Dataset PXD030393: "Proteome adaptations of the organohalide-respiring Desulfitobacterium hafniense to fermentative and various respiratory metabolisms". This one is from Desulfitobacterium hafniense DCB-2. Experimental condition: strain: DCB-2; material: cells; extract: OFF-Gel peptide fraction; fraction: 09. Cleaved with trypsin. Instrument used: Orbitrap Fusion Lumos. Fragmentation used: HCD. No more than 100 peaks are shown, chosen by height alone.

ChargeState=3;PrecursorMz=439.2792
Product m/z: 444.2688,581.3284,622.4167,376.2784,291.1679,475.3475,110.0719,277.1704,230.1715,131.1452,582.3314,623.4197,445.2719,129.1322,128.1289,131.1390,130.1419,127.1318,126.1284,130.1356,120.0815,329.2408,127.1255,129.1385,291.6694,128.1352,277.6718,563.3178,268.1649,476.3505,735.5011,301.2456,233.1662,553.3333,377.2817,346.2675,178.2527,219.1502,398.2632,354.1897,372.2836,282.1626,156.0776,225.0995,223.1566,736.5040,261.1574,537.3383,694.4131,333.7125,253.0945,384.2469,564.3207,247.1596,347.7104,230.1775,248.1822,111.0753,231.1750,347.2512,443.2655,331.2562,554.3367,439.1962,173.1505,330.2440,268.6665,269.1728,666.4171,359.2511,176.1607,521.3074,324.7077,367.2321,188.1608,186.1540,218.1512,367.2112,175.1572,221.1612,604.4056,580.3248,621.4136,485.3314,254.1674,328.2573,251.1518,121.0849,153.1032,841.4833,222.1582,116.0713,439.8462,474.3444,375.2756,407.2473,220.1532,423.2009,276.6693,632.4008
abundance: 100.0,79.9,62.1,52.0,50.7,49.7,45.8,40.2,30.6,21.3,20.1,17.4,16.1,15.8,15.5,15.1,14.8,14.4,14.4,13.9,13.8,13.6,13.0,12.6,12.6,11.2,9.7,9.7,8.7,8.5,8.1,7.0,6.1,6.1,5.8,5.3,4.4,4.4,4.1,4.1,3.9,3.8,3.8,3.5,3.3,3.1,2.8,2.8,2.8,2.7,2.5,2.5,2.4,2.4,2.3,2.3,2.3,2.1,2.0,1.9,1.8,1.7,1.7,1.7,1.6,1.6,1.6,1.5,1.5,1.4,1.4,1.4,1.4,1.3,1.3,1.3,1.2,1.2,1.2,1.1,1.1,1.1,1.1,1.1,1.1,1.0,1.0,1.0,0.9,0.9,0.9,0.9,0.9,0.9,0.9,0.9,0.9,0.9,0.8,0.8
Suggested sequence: (+229.16)-VN(+0.98)HIFVK(+229.16)
Confidence: very high
Modifications: a TMT 6/10/11-plex tag on the N-terminus, deamidation on N2 and a TMT 6/10/11-plex tag on K7
Molecular formula: C57[13C]8H104N12[15N]2O14
Calculated mass: 1314.8066 Da
Explained intensity: 84%
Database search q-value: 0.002
From protein: Phosphoribulokinase/uridine kinase (Dhaf_3054, B8G016)
Measured neutral mass: 1314.816 Da
Order not fixed by the main ion series: none
Assignments: 110.0719: Imm-H; 111.0753: Imm-H isotope; 120.0815: Imm-F; 121.0849: Imm-F isotope; 126.1284: reporter ion; 127.1255: reporter ion; 127.1318: reporter ion; 128.1289: reporter ion; 128.1352: reporter ion; 129.1322: reporter ion; 129.1385: reporter ion; 130.1356: reporter ion; 130.1419: reporter ion; 131.1390: reporter ion; 131.1452: reporter ion; 223.1566: internal-HI-CO; 225.0995: internal-N(+0.98)H-CO; 230.1715: tag ion; 231.1750: tag ion isotope; 251.1518: internal-HI; 253.0945: internal-N(+0.98)H; 282.1626: b3-H2O++; 291.1679: b3++; 291.6694: b3++ isotope; 301.2456: a1+; 329.2408: b1+; 330.2440: b1+ isotope; 347.7104: b4++; 359.2511: y1-NH3+; 376.2784: y1+; 377.2817: y1+ isotope; 444.2688: b2+; 445.2719: b2+ isotope; 475.3475: y2+; 476.3505: y2+ isotope; 553.3333: a3+; 554.3367: a3+ isotope; 563.3178: b3-H2O+; 564.3207: b3-H2O+ isotope; 581.3284: b3+; 582.3314: b3+ isotope; 604.4056: y3-H2O+; 622.4167: y3+; 623.4197: y3+ isotope; 666.4171: a4+; 694.4131: b4+; 735.5011: y4+; 736.5040: y4+ isotope; 841.4833: b5+